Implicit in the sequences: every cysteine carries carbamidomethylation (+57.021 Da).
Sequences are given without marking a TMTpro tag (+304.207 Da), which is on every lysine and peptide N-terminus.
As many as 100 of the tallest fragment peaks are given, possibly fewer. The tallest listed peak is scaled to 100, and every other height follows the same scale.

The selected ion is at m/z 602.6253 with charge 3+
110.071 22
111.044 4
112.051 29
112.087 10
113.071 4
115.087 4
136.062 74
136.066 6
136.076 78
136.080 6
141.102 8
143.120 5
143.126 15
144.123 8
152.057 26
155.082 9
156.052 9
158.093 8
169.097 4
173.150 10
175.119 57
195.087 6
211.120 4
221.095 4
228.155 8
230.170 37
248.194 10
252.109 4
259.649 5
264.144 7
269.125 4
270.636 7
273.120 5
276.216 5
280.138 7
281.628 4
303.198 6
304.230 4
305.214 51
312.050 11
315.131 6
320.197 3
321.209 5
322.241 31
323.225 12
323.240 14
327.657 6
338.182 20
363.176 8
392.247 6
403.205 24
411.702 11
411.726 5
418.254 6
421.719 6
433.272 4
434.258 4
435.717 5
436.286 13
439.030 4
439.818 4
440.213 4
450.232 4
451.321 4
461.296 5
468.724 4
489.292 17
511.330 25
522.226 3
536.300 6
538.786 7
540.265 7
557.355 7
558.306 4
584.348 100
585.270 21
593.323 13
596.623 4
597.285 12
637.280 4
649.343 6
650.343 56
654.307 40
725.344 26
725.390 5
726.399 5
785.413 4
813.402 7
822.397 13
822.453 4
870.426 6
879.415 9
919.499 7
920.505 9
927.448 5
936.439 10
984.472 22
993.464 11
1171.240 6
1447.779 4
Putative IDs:
- SSGGGYGGGPAGGHGGNR (0.99)
Chemical formula: C67[13C]7H113N25[15N]2O26
Error: +0.8 ppm
Intensity explained: 44%
Cleavages seen: 14 of 17
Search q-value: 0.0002
Source protein: ATP-dependent DNA/RNA helicase DHX36 (DHX36, Q9H2U1)
Order not fixed by the main ion series: S2-G3, G15-N17
Peak annotations:
y1: 175.119
y4: 403.205
y5: 540.265
y5(2+): 270.636
y6: 597.285
y7: 654.307
y7(2+): 327.657
y8: 725.344
y8(2+): 363.176
y9: 822.397
y9(2+): 411.702
y10: 879.415
y10(2+): 440.213
y11: 936.439
y11(2+): 468.724
y12: 993.464
b1: 392.247
b3: 536.300
b4: 593.323
b5: 650.343
b6: 813.402
b7: 870.426
b8: 927.448
b9: 984.472
y1-17: 158.093
y7-17: 637.280
a6: 785.413
parent-18(3+): 596.623
int GGH: 252.109
int GGGP: 269.125
Imm-H: 110.071
Imm-R-17: 112.087
Imm-Y: 136.076
intact tag: 305.214

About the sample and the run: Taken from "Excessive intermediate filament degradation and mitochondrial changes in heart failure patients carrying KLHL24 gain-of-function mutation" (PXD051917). The sample was sourced from Homo sapiens. The peptides come from proteins digested with trypsin. Recorded with HCD fragmentation (instrument: Orbitrap Exploris 480).